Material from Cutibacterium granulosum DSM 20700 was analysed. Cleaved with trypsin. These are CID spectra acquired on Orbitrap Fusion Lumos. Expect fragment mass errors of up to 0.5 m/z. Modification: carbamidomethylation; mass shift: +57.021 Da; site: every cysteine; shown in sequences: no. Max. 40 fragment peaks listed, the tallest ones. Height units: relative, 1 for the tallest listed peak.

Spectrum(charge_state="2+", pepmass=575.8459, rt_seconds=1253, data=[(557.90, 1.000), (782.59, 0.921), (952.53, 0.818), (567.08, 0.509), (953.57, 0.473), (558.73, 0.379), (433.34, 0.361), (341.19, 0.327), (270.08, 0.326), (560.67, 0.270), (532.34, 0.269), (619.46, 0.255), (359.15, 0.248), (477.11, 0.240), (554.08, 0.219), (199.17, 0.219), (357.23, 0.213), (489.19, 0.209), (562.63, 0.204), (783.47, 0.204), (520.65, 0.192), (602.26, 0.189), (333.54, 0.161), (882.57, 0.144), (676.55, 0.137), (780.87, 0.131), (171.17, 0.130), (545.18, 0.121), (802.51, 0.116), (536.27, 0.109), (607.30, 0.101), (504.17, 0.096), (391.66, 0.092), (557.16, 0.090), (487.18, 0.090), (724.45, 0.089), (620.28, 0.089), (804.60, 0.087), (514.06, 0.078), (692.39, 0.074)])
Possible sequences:
  VVAVYVSTGKK	confident, 99%
PTMs: none
Molecular formula: C53H91N13O15
Calculated monoisotopic mass: 1149.6758 Da
Bonds covered: 5 of 10
Protein's organism: Cutibacterium granulosum
Order taken from the database: V6-S7, T8-K11
Peaks accounted for:
782.59  y7
952.53  y9
567.08  p-H2O++
953.57  y9 iso1
433.34  y4
270.08  b3
532.34  b5
619.46  y6
477.11  y9++
199.17  b2
783.47  y7 iso1
171.17  a2
391.66  y7++
620.28  y6 iso1